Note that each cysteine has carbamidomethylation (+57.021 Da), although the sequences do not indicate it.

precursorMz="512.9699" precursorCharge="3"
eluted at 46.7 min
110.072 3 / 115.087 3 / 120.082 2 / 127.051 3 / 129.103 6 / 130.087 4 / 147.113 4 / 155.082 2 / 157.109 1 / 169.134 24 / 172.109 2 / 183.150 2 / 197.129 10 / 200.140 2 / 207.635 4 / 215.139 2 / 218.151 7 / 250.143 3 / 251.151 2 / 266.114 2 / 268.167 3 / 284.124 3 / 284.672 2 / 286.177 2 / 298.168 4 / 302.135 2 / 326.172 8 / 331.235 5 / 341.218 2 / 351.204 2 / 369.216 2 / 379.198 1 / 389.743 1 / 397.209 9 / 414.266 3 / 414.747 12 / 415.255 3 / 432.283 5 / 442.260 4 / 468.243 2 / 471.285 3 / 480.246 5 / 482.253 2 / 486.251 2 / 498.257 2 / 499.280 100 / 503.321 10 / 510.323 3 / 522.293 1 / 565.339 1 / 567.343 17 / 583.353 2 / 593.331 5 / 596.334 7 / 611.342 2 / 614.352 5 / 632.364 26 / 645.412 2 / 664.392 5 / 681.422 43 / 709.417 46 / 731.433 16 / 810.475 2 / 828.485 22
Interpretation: RWVGPLPVEATLAK (99%)
Chemical formula: C72H117N19O18; Theoretical neutral mass: 1535.8824 Da; Mass error: +3.6 ppm; Intensity explained: 83%; Cleavages seen: 11 of 13; Protein: Peptidylprolyl isomerase domain and WD repeat-containing protein 1 (PPWD1, Q96BP3); Taxon: Homo sapiens; Observed mass: 1535.888 Da; Residues the ladder does not order: R1-V3
Labelled peaks:
  129.10 y1-H2O
  130.09 y1-NH3
  147.11 y1
  155.08 internal GP
  169.13 internal PV-CO
  197.13 internal PV
  200.14 y2-H2O
  215.14 internal TL
  218.15 y2
  250.14 b4(2+)
  268.17 internal GPL
  284.12 internal EAT-H2O
  286.18 internal ATL
  302.14 internal EAT
  326.17 internal PVE
  331.24 y3
  397.21 internal PVEA
  414.27 a3
  414.75 y8(2+)
  415.26 y4-NH3
  432.28 y4
  442.26 b3
  471.29 y9(2+)
  482.25 b4-NH3
  498.26 internal PVEAT
  499.28 b4
  503.32 y5
  596.33 b5
  611.34 internal PVEATL
  614.35 y6-H2O
  632.36 y6
  681.42 a6
  709.42 b6
  731.43 y7
  810.48 y8-H2O
  828.49 y8

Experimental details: Sample origin: Homo sapiens. MS2 fragmentation method: HCD.